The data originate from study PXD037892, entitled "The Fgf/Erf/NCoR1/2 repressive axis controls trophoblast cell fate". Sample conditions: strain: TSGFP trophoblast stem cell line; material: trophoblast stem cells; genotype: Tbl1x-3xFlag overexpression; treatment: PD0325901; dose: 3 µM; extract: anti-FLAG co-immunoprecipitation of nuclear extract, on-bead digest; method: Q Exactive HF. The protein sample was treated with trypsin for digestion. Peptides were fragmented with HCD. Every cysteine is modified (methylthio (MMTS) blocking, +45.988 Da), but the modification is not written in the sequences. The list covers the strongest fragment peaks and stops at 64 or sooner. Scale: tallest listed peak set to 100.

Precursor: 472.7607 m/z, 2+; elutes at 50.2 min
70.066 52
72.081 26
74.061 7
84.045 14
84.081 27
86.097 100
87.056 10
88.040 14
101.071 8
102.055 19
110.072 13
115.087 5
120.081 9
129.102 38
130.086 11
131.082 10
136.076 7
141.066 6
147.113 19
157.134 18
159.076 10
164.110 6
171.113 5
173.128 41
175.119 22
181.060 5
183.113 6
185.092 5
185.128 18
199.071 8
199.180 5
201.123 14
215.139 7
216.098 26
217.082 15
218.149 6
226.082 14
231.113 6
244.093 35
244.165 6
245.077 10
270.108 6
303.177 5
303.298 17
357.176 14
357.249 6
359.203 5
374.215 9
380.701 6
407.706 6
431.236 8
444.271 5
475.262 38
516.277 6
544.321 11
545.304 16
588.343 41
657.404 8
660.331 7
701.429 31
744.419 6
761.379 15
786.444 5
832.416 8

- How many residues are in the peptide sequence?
  It contains 8 residues.

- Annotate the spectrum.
  175.119 [y1] | 303.177 [y2] | 374.215 [y3] | 475.262 [y4] | 588.343 [y5] | 701.429 [y6] | 244.093 [b2] | 357.176 [b3] | 226.082 [b2-H2O] | 87.056 [a1] | 216.098 [a2] | 74.061 [Imm-T] | 84.045 [Imm-E-H2O] | 86.097 [Imm-L/I] | 101.071 [Imm-Q] | 102.055 [Imm-E]

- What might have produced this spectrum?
  NELLTAQR
Estimated confidence: 99%
Next best: -
Probably co-isolated: IATDGIEAR, 2+, precursor 473.25. Ions: 185.128 [b2] | 545.304 [y5] | 660.331 [y6] | 761.379 [y7] | 832.416 [y8]